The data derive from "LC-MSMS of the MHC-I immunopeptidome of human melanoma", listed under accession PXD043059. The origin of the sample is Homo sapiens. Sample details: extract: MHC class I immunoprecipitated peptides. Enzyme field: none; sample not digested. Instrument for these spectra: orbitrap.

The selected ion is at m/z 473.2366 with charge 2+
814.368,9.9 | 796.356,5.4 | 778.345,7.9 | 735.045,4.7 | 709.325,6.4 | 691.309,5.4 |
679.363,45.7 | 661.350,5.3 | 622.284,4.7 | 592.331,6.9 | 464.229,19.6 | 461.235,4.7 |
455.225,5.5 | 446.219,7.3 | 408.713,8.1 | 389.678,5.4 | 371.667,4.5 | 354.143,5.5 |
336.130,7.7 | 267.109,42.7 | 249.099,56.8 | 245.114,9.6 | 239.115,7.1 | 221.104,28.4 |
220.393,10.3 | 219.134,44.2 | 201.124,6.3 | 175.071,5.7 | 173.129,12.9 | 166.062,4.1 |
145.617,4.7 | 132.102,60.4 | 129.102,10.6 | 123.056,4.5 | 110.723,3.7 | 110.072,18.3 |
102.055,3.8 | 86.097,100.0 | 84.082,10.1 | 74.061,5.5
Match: EHSKGTSSI
Match probability: 0.99
Elemental formula: C38H64N12O16 | Monoisotopic mass: 944.4563 Da | Share of listed intensity explained: 74% | Backbone bonds with an ion: 5 of 8 | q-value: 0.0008 | Protein's organism: Homo sapiens | Measured neutral mass: 944.459 Da | Order taken from the database: K4-S7
Peak labels:
  132.102 y1
  219.134 y2
  592.331 y6
  679.363 y7
  408.713 y8++
  267.109 b2
  354.143 b3
  814.368 b8
  201.124 y2-H2O
  661.350 y7-H2O
  249.099 b2-H2O
  336.130 b3-H2O
  709.325 b7-H2O
  796.356 b8-H2O
  102.055 a1
  239.115 a2
  175.071 int. SS
  74.061 T immonium
  84.082 K-NH3 immonium
  86.097 L/I immonium
  110.072 H immonium